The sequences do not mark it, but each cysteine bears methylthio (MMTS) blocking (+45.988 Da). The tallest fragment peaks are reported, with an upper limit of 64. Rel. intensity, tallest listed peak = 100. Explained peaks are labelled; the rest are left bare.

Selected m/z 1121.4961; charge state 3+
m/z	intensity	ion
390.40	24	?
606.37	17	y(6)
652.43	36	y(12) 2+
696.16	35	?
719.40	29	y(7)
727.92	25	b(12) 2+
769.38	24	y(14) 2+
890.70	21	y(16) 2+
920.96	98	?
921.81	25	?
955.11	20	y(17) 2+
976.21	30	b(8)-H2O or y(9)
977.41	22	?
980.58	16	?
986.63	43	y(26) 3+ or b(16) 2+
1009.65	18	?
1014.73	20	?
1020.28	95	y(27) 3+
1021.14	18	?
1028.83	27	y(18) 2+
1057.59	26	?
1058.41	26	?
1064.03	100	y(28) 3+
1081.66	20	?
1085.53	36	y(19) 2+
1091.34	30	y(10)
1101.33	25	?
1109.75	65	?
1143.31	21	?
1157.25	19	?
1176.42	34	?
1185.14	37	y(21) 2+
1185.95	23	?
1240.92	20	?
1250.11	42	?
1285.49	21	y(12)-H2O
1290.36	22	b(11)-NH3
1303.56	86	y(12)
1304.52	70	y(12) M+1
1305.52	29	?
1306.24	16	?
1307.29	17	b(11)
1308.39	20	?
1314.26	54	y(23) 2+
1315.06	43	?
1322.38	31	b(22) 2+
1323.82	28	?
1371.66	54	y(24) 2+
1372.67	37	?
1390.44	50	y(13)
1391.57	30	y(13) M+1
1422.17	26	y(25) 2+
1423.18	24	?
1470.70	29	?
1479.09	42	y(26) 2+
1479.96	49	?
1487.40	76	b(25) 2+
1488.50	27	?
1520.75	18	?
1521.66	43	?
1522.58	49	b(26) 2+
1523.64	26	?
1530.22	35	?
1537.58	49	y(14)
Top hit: (ac)-MMTNTDEEKANFELEFSPDDKELTDAATK (probable)
PTMs: acetylation on the N-terminus | Elemental formula: C142H220N34O56S2 | Error: -5.6 ppm | Share of listed intensity explained: 55% | Cleavages seen: 19 of 28 | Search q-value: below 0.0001 | Residues the ladder does not order: K9-A10, L14-E15, P18-D19, D20-E22, T24-D25, A27-K29

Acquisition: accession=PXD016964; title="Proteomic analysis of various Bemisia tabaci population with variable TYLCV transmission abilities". The sample material stems from Bemisia tabaci. Experimental condition: material: whole adult insects; medium: cotton seedlings. Digestion of the proteins employed trypsin. Instrument = LTQ Orbitrap Velos. Fragment tolerance: 0.5 m/z.